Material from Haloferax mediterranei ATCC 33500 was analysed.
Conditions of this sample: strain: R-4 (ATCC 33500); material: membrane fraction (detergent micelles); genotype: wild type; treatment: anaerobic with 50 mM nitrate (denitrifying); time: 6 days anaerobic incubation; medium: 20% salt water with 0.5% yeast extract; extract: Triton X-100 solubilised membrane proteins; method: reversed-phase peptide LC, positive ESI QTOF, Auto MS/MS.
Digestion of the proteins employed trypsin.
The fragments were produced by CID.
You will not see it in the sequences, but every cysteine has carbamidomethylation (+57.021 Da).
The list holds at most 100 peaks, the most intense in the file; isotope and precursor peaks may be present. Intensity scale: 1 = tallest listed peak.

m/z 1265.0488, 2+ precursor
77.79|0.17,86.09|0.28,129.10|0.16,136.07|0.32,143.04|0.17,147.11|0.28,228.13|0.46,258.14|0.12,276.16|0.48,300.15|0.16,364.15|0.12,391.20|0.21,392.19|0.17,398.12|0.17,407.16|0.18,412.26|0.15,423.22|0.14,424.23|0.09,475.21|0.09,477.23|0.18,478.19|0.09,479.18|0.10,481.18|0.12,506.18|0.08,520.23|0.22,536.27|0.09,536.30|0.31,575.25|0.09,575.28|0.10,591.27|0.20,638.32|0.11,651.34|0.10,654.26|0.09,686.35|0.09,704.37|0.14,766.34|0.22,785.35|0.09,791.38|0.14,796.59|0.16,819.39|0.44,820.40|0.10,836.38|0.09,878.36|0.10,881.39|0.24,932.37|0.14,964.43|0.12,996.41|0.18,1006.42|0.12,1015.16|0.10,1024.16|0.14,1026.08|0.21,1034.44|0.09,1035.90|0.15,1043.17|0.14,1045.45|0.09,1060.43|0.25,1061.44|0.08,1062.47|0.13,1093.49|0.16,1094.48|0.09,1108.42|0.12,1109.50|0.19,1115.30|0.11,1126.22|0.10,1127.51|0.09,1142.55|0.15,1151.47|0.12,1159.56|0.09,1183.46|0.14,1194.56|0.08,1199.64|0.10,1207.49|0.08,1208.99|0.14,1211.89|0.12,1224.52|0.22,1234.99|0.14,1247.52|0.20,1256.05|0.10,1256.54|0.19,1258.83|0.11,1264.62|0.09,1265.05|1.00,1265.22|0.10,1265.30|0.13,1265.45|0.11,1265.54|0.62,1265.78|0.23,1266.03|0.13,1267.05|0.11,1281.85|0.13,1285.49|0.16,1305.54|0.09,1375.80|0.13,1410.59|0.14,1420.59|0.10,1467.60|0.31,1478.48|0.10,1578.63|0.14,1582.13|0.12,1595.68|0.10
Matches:
  LNYEALDDQGWDLDDDDLFEK (prob. 99%)
Chemical formula: C111H157N25O43
Error: -1.4 ppm
Source protein: (2Fe-2S)-binding protein (fdx, I3R8W4)
Organism: Haloferax mediterranei
Precursor neutral mass: 2528.083 Da
Specificity: one end was not made by the enzyme
Order taken from the database: L1-N2
Marked peaks: 147.11 [y1]; 276.16 [y2]; 423.22 [y3]; 536.30 [y4]; 651.34 [y5]; 881.39 [y7]; 996.41 [y8]; 1109.50 [y9]; 1224.52 [y10]; 1410.59 [y11]; 1467.60 [y12]; 1595.68 [y13]; 1151.47 [y19++]; 228.13 [b2]; 391.20 [b3]; 520.23 [b4]; 591.27 [b5]; 704.37 [b6]; 819.39 [b7]; 1062.47 [b9]; 1420.59 [b12]; 129.10 [y1-H2O]; 258.14 [y2-H2O]; 1207.49 [y10-NH3]; 1578.63 [y13-NH3]; 686.35 [b6-H2O]; 1045.45 [b9-NH3]; 1256.05 [prec-H2O++]; 1256.54 [prec-NH3++]; 1265.05 [prec++]; 407.16 [internal NYE]; 477.23 [internal YEAL]; 86.09 [imm(L/I)]; 136.07 [imm(Y)]; 820.40 [b7 isotope]